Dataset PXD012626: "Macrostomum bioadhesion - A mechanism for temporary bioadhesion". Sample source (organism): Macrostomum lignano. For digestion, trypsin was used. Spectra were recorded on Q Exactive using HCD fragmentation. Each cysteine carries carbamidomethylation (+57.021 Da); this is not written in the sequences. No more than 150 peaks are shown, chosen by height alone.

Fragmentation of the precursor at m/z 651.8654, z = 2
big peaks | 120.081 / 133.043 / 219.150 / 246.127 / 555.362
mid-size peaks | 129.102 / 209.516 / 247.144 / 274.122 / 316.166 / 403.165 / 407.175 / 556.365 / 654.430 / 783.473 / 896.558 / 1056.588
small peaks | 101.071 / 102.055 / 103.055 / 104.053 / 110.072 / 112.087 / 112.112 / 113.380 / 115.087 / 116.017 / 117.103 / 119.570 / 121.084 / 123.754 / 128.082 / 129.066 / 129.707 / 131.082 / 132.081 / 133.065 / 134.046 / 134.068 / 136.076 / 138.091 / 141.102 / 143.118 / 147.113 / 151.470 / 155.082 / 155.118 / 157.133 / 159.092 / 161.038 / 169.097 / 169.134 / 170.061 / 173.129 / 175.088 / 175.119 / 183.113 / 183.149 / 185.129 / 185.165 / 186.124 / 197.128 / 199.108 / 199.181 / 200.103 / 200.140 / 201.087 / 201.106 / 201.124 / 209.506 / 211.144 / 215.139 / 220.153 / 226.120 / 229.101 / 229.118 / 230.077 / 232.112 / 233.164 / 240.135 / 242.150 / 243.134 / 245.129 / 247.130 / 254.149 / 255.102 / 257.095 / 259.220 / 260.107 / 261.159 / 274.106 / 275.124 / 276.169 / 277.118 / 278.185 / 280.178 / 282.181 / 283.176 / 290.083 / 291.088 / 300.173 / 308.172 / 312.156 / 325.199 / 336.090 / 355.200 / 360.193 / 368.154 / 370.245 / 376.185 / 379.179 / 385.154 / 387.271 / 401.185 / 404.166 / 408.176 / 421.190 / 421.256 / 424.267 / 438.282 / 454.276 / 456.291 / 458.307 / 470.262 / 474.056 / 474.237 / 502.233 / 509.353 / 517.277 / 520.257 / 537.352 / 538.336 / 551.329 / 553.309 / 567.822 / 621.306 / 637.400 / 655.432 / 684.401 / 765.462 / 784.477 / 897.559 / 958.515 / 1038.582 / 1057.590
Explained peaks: 387.271 y(3) +RLV; 458.307 y(4) +A; 555.362 y(5) +P; 278.185 y(5)^2; 654.430 y(6) +V; 783.473 y(7) +E; 896.558 y(8) +L; 1056.588 y(9) +C; 247.144 b(2) +FV; 407.175 b(3) +C; 520.257 b(4) +L; 370.245 y(3)-17; 538.336 y(5)-17; 637.400 y(6)-17; 765.462 y(7)-18; 1038.582 y(9)-18; 219.150 a(2); 379.179 a(3); 141.102 PA-28 internal; 169.097 PA internal; 169.134 VP-28 internal; 197.128 VP internal; 201.124 EV-28 internal; 215.139 LE-28 internal; 229.118 EV internal; 232.112 VC-28 internal; 243.134 LE internal; 246.127 CL-28 internal; 260.107 VC internal; 274.122 CL internal; 325.199 PAR internal; 385.154 CLE-18 internal; 403.165 CLE internal; 424.267 VPAR internal; 438.282 PARL internal; 502.233 VCLE internal; 102.055 immonium E; 112.087 immonium R-17; 120.081 immonium F; 133.043 immonium C(cam); 121.084 immonium F isotope; 134.046 immonium C(cam) isotope; 220.153 a(2) isotope; 247.130 CL-28 internal isotope; 275.124 CL internal isotope; 404.166 CLE internal isotope; 408.176 b(3) isotope; 556.365 y(5) isotope; 655.432 y(6) isotope; 784.477 y(7) isotope; 897.559 y(8) isotope; 1057.590 y(9) isotope
Peptide matches:
1. FVCLEVPARLV	almost certain, 99%
Chemical formula: C60H99N15O15S
Matched intensity: 73%
Observed mass: 1301.716 Da
Order not fixed by the main ion series: F1-V2, R9-V11